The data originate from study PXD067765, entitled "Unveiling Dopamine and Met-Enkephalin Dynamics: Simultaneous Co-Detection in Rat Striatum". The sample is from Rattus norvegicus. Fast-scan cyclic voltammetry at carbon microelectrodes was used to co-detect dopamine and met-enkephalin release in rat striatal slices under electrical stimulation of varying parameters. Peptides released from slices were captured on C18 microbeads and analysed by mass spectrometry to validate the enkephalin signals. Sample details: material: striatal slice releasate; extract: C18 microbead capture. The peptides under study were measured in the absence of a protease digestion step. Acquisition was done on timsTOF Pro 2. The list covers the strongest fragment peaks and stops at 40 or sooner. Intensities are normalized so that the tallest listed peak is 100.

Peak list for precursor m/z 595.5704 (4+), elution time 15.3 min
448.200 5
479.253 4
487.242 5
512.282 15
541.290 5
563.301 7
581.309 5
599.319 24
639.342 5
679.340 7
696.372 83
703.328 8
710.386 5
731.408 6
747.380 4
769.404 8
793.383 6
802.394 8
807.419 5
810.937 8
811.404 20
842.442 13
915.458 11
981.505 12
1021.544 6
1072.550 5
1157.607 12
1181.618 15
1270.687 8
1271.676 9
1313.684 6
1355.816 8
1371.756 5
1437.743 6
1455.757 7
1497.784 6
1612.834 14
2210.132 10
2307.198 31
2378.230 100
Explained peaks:
ion	m/z
y4	512.282
y5 +S	599.319
y6 +P	696.372
y7 +D	811.404
y9 +GL	981.505
b7	703.328
b8 +V	802.394
b9 +L	915.458
b11 +KN	1157.607
b12 +L	1270.687
b14 +QG	1455.757
b16(2+) +LD	842.442
y5-H2O	581.309
y6-NH3	679.340
y7-H2O	793.383
b14-H2O	1437.743
b20-NH3(2+)	1072.550
internal-SGRM[Oxidation]	448.200
b12+i	1271.676
Ranking:
1) APSGRM[Oxidation]SVLKNLQGLDPSHRIS	99%
Elemental formula: C100H171N33O32S
Theoretical neutral mass: 2378.2489 Da
Mass error: +1.5 ppm
Intensity explained: 50%
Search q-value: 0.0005
Organism: Rattus norvegicus
Measured neutral mass: 2378.252 Da
Stretches of unproven order: A1-S7, K10-N11, H19-S22